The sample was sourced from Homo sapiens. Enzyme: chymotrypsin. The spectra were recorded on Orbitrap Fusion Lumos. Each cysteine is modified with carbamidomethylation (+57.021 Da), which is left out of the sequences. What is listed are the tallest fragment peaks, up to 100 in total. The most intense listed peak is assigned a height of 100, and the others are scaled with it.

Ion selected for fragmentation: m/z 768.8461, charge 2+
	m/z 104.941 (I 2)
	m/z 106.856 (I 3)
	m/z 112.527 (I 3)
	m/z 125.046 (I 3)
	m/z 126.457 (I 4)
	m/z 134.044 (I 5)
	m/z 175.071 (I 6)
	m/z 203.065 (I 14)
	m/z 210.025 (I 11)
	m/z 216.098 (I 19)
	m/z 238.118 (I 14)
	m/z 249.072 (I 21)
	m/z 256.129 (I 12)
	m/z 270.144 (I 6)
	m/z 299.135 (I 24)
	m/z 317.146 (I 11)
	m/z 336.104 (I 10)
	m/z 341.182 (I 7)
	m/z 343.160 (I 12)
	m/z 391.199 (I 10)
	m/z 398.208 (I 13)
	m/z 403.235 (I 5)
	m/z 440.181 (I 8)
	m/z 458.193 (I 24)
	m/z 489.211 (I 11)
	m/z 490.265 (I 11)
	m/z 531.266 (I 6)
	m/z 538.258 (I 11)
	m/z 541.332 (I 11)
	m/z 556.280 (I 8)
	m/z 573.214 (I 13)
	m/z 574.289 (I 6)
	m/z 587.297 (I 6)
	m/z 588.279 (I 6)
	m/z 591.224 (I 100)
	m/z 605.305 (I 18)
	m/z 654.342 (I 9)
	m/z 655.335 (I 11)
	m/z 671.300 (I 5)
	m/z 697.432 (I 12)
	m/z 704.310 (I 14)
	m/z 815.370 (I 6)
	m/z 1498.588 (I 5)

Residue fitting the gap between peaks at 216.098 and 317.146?
Delta = 101.048; match: threonine (T) (residue mass 101.048).

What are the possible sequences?
SQTVSAVCLPSASDD, 99%

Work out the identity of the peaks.
134.044: y1; 175.071: int(SD-CO); 203.065: int(SD); 216.098: b2; 238.118: int(PSA-H2O); 249.072: y2; 256.129: int(PSA); 299.135: b3-H2O; 317.146: b3; 336.104: y3; 343.160: int(PSAS); 398.208: b4-H2O; 458.193: int(PSASD); 573.214: y6-H2O; 574.289: b6; 591.224: y6; 704.310: y7; 815.370: b8-H2O

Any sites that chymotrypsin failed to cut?
Zero missed sites.

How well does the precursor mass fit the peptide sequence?
Expected m/z 768.8460; deviation +0.2 ppm.

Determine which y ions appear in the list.
y1, y2, y3, y6 and y7.

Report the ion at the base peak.
m/z 591.224, ion y6, the last 6 residues (PSASDD), charge 1+.